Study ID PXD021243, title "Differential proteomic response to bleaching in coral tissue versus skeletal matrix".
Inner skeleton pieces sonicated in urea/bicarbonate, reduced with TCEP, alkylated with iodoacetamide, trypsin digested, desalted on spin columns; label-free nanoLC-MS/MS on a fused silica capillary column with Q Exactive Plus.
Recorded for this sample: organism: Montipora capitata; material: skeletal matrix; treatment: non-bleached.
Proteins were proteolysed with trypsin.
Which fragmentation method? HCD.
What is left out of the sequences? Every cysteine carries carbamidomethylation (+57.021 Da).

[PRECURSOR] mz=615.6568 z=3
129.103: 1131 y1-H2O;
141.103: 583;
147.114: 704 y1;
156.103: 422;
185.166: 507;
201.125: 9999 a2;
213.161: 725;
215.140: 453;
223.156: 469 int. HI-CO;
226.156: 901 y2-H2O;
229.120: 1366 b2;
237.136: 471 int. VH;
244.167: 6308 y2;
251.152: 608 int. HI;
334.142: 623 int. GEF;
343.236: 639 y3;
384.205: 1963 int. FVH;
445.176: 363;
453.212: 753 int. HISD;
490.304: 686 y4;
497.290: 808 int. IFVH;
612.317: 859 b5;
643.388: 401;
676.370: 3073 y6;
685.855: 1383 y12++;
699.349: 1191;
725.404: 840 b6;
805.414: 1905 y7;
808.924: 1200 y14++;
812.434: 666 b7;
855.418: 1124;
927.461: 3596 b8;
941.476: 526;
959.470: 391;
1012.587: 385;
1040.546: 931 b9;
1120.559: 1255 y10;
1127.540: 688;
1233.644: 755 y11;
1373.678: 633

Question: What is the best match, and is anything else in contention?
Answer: DIFVHISDIEGEFVPK
Match probability: 0.99

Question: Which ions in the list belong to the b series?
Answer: b2, b5, b6, b7, b8 and b9.

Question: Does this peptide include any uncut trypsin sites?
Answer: No.

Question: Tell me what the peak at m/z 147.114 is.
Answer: m/z: 147.114 | Ion: y1 | Description: the last residue (K), charge 1+